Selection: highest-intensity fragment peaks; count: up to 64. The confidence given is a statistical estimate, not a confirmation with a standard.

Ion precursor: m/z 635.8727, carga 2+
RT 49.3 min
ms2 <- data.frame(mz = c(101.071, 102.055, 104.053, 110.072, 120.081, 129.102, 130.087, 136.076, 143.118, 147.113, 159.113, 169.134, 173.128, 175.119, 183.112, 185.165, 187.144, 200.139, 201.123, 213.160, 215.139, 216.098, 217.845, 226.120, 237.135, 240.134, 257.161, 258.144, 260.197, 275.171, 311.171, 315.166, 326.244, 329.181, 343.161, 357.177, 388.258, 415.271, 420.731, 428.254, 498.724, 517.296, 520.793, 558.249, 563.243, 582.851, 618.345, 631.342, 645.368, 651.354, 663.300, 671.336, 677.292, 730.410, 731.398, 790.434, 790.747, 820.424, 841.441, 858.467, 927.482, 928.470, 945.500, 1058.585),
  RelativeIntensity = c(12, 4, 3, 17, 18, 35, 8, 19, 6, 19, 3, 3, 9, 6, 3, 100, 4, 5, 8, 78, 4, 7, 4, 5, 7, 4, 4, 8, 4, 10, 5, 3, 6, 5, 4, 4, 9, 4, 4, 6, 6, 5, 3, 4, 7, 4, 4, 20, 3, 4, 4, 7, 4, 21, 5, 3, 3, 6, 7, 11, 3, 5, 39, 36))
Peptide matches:
1. IVLSQVNEIQK (prob. 0.99)
Calculated monoisotopic mass: 1269.7293 Da
Mass error: +1.3 ppm
Matched intensity: 73%
Backbone bonds with an ion: 9 of 10
Order not fixed by the main ion series: I1-V2
Peak labels: 147.113 (y1), 275.171 (y2), 388.258 (y3), 517.296 (y4), 631.342 (y5), 730.410 (y6), 858.467 (y7), 945.500 (y8), 1058.585 (y9), 213.160 (b2), 326.244 (b3), 129.102 (y1-H2O), 130.087 (y1-NH3), 257.161 (y2-H2O), 258.144 (y2-NH3), 841.441 (y7-NH3), 420.731 (y7-H2O(2+)), 927.482 (y8-H2O), 928.470 (y8-NH3), 520.793 (y9-H2O(2+)), 185.165 (a2), 173.128 (int(LS-CO)), 183.112 (int(LS-H2O)), 201.123 (int(LS)), 216.098 (int(SQ)), 311.171 (int(LSQ-H2O)), 315.166 (int(SQV)), 329.181 (int(LSQ)), 343.161 (int(VNE)), 357.177 (int(NEI)), 101.071 (imm Q), 102.055 (imm E)

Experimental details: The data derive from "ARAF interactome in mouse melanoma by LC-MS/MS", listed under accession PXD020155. The biological source of the sample is Mus musculus. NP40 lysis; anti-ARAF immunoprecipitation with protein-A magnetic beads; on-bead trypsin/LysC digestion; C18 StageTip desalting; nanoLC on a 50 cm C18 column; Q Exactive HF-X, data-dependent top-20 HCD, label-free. Experimental condition: strain: NRAS-mutated mouse melanoma cells; material: cultured melanoma cells; medium: HAM F-12 with 10% fetal bovine serum; extract: anti-ARAF immunoprecipitation, on-bead tryptic digest. Protease used: trypsin. How were the spectra acquired? On Q Exactive HF-X, using HCD.